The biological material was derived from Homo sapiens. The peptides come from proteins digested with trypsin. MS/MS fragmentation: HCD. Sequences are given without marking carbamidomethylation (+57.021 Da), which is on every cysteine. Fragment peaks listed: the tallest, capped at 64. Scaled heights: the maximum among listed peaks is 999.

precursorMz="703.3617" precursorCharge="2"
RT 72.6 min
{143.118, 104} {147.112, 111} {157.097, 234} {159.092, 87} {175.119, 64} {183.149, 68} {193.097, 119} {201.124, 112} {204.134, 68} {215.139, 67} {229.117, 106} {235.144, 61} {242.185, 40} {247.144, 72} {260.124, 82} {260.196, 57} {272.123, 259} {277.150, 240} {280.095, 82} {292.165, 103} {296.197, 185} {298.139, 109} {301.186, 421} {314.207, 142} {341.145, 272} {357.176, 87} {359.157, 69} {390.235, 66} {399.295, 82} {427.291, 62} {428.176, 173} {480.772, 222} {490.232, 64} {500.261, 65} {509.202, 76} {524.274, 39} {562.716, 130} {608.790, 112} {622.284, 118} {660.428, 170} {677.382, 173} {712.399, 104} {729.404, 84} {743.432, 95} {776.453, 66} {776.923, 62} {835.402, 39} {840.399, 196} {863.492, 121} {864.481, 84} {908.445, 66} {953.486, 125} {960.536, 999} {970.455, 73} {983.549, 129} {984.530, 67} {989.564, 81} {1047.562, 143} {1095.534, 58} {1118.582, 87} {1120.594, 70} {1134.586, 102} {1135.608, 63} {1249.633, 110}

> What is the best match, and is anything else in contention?
[Carbamyl]-LDSSPSVSSTLAAK
Conf.: near certain

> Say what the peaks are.
y1 at 147.112; b1 at 157.097; y2-17 at 201.124; b2 at 272.123; b3-18 at 341.145; b3 at 359.157; b4-18 at 428.176; y10^2+ at 480.772; y7 at 677.382; y8 at 776.453; y9 at 863.492; y10 at 960.536; y11 at 1047.562; y12 at 1134.586; y13 at 1249.633

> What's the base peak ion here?
The peak at m/z 960.536 comes from y10, that is, the last 10 residues (PSVSSTLAAK), charge 1+.